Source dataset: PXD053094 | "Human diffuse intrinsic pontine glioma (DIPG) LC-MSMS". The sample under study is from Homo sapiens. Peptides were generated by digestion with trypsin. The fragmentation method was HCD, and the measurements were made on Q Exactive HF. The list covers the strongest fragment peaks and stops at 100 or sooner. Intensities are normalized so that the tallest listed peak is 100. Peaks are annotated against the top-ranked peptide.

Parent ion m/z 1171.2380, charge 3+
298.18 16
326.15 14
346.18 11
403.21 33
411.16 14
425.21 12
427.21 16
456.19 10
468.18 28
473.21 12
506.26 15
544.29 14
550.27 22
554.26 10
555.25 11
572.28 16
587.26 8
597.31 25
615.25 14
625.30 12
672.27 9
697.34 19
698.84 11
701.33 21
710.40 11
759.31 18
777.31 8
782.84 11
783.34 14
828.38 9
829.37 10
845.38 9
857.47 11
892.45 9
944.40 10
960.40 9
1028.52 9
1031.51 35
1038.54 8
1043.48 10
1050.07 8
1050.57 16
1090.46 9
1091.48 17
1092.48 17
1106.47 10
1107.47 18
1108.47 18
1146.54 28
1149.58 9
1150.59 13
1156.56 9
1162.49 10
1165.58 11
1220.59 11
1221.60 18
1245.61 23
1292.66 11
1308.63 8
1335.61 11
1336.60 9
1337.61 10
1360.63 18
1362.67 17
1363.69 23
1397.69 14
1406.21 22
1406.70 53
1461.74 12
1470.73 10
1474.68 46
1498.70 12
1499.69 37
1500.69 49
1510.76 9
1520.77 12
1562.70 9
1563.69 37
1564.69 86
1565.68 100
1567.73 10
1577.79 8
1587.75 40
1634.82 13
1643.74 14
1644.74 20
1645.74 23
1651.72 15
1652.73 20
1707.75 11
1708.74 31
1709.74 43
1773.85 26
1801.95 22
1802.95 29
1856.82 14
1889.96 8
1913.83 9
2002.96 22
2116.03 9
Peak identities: y(3) +HDR = 427.21 | y(5) +GL = 597.31 | y(6) +L = 710.40 | y(7) +F = 857.47 | y(8) +C[Propionamide] = 1031.51 | y(9) +D = 1146.54 | y(10) +V = 1245.61 | y(11) +D = 1360.63 | y(12) +N = 1474.68 | y(13) +L = 1587.75 | y(14) +W = 1773.85 | y(16) +TQ = 2002.96 | y(17) +I = 2116.03 | y(23)++ = 1406.21 | y(24)++ +E = 1470.73 | b(4) = 473.21 | b(5) +V = 572.28 | b(6) +E = 701.33 | b(11)++ = 625.30 | b(12)++ +F = 698.84 | y(23)-NH3++ = 1397.69 | b(4)-NH3 = 456.19 | b(5)-NH3 = 555.25 | a(5) = 544.29 | prec-NH3+++ = 1165.58 | PVT internal = 298.18 | PNN internal = 326.15 | PNNV internal = 425.21 | PNNVE internal = 554.26 | y(23)++ iso1 = 1406.70
Candidate sequences:
1. FPNNVEPVTNHFITQWLNDVDC[Propionamide]FLGLHDR - fairly confident
Mods: propionamide on C22; Chemical formula: C159H231N43O46S; Theoretical neutral mass: 3510.6779 Da; Precursor error: +4.1 ppm; Matched intensity: 32%; Cleavages seen: 17 of 28; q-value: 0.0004; Source protein: Importin-7 (IPO7, O95373); Protein positions: 806-834; Species: Homo sapiens; Order not fixed by the main ion series: F1-N4, P7-H11, T14-Q15, G25-L26, H27-R29